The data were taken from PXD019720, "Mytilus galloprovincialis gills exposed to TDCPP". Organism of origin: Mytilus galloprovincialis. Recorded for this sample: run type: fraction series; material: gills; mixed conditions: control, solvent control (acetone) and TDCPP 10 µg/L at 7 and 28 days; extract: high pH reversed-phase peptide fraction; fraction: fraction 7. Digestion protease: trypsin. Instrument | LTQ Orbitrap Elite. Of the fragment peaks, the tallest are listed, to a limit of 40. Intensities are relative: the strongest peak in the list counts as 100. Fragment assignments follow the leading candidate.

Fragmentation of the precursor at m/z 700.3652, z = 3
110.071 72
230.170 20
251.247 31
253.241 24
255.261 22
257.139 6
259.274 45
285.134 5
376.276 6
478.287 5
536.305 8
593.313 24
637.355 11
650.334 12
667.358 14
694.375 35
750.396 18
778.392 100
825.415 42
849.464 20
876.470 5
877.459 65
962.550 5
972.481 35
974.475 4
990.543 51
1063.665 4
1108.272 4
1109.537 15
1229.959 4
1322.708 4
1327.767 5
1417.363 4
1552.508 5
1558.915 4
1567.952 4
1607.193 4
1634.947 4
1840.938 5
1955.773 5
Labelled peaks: y1 +K(+229.16) at 376.276 | y2 +C(+57.02) at 536.305 | y3 +T at 637.355 | y4 +G at 694.375 | y5 +M at 825.415 | y6 +F at 972.481 | y7 +H at 1109.537 | b2 +(+229.16)-TF at 478.287 | b3 +D at 593.313 | b4 +G at 650.334 | b5 +Q at 778.392 | b6 +V at 877.459 | b7 +L at 990.543 | a5 at 750.396 | a6 at 849.464 | a7 at 962.550 | internal HF-CO at 257.139 | internal HF at 285.134 | imm(H) at 110.071 | cleaved tag at 230.170
Call: (+229.16)-TFDGQVLHFMGTC(+57.02)K(+229.16), 99%
Precursor error: -0.4 ppm; Explained intensity: 73%; Backbone bonds with an ion: 12 of 13; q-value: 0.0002; Stretches of unproven order: T1-F2